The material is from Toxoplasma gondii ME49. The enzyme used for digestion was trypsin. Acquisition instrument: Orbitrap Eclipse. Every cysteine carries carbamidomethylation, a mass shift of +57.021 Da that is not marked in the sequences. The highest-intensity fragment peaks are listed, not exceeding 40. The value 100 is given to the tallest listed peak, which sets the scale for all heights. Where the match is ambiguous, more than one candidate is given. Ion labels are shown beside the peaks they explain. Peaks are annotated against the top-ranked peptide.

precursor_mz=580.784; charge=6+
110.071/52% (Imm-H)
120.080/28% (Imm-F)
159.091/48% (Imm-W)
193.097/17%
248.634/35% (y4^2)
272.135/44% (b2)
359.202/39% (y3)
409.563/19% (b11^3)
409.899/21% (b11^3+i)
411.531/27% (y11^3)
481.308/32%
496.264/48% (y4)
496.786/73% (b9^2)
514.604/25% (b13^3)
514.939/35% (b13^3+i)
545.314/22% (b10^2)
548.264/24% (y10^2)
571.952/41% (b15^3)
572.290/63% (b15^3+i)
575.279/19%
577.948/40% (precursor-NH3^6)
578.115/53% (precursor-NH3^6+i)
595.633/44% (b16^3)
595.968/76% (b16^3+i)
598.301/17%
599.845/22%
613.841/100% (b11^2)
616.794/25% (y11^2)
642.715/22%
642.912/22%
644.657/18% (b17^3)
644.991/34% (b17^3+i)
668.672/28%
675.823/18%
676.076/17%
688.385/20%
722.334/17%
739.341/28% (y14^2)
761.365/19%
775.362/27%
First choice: RDPVRPSALPHWEGDAFASSAHNAEEGVHSPR - probable, 90%
Modified residues: none
Chemical formula: C150H223N49O48
Backbone bonds with an ion: 13 of 31
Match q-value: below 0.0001
Species: Toxoplasma gondii